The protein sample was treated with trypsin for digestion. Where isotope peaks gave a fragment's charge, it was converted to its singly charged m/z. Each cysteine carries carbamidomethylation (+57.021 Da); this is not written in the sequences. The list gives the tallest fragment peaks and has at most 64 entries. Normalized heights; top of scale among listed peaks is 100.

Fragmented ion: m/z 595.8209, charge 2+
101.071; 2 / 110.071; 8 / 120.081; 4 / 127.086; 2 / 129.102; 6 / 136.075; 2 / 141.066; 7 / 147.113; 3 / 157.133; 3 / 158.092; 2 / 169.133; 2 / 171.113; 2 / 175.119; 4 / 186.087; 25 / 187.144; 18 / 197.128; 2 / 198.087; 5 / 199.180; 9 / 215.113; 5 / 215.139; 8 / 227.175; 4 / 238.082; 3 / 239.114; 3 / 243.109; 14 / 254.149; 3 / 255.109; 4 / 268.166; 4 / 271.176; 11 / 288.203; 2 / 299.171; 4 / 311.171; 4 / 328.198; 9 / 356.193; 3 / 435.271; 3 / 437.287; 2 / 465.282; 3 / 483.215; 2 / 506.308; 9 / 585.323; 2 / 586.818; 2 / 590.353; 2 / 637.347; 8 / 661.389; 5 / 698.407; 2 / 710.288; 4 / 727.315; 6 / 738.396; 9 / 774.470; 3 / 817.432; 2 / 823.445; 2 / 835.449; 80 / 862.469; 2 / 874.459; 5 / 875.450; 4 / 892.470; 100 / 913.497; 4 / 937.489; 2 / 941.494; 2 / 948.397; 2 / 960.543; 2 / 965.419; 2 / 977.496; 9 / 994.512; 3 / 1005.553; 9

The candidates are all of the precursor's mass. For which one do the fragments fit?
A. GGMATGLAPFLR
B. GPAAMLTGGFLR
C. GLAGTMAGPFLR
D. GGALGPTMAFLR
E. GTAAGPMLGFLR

D fits best. Count the b and y ions that match: 3 for A, 3 for B, 6 for C, 12 for D and 3 for E.

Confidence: near certain
Fragment ions: y1 175.119, y2 288.203, y3 435.271, y4 506.308, y5 637.347, y6 738.396, y7 835.449, y8 892.470, y9 1005.553, b3 186.087, b4 299.171, b5 356.193, y2-NH3 271.176, y7-H2O 817.432, y8-H2O 874.459, y8-NH3 875.450, a3 158.092, a5 328.198, parent-H2O 2+ 586.818, int. LG 171.113, int. LGP 268.166, immonium F 120.081